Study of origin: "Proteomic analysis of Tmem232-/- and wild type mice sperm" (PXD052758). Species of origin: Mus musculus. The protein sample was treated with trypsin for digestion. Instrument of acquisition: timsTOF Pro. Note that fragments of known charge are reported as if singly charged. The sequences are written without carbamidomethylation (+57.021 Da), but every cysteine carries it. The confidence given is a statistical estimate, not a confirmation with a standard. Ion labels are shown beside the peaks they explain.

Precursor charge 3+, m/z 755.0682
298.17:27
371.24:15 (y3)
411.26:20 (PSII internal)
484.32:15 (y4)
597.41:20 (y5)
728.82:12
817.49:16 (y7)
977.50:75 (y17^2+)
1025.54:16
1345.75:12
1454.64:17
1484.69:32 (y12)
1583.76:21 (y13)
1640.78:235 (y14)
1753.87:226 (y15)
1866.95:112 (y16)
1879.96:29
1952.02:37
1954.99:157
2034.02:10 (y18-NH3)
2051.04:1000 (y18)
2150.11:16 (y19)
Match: IVPSIIGVNNQECGYILPVR, carrying a sodium ion in place of a proton (+21.982 Da) at an undetermined site
Probability correct: 0.90
Protein's organism: Mus musculus
Precursor neutral mass: 2262.183 Da